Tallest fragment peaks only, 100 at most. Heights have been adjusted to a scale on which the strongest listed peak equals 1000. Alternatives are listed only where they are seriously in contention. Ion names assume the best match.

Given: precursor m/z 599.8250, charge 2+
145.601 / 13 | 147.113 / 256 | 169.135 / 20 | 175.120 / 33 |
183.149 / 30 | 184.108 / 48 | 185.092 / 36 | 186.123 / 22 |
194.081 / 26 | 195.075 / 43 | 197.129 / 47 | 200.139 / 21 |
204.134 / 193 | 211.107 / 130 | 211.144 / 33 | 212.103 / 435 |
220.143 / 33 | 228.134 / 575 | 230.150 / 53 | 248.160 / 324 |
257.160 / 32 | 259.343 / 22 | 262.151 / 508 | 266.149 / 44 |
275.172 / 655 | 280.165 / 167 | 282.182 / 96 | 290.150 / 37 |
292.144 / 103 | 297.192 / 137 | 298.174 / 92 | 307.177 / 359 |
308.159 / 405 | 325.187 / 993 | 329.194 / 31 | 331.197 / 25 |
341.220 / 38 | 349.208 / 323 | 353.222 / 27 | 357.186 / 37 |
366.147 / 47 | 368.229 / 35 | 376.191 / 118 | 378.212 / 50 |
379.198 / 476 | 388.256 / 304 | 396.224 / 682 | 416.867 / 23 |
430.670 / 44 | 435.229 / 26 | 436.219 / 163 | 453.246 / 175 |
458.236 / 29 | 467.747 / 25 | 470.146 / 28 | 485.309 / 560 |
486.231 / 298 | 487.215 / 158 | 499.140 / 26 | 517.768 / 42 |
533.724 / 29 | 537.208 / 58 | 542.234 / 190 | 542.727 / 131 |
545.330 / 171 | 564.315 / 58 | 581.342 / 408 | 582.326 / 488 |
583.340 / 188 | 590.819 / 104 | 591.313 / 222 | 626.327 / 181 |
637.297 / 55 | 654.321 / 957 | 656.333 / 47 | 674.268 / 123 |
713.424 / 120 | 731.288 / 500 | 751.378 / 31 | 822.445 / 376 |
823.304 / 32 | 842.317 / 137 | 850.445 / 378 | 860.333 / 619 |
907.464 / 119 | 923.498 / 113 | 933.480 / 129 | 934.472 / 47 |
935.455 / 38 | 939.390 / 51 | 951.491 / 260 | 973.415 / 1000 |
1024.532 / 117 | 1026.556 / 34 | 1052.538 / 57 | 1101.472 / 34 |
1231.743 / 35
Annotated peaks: 147.113 = y1, 248.160 = y2, 349.208 = y3, 545.330 = y5, 713.424 = y7, 357.186 = b3, 486.231 = b4, 292.144 = b5²⁺, 654.321 = b6, 751.378 = b7, 376.191 = b7²⁺, 850.445 = b8, 951.491 = b9, 1052.538 = b10, 230.150 = y2-H2O, 331.197 = y3-H2O, 1024.532 = y10-H2O, 637.297 = b6-NH3, 933.480 = b9-H2O, 934.472 = b9-NH3, 517.768 = b10-H2O²⁺, 329.194 = a3, 458.236 = a4, 626.327 = a6, 822.445 = a8, 923.498 = a9, 590.819 = precursor-H2O²⁺, 591.313 = precursor-NH3²⁺, 266.149 = int. PAP, 280.165 = int. PVT-H2O, 298.174 = int. PVT
Assignment: RAEEPAPVTTK (firm)
Formula: C51H87N15O18 | Monoisotopic mass: 1197.6354 Da | Share of listed intensity explained: 30% | Protein match: Large-conductance mechanosensitive channel (mscL, Q6MRC6) | Location: 109-119 | Species: Bdellovibrio bacteriovorus | Measured neutral mass: 1197.635 Da | Stretches of unproven order: R1-E3
Probable second peptide in the scan: VQIEGHC(cam)DSR, charge 2, m/z 600.77; its peaks: 175.120 = y1, 228.134 = b2, 262.151 = y2, 341.220 = b3, 537.208 = y4, 674.268 = y5, 731.288 = y6, 860.333 = y7, 973.415 = y8, 1101.472 = y9

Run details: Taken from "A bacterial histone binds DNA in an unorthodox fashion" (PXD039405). Sample conditions: organism: Bdellovibrio bacteriovorus; material: cells; extract: whole cell extract; method: Q Exactive, HCD, 120 min gradient. Proteins were digested with trypsin. Method used for fragmentation: HCD.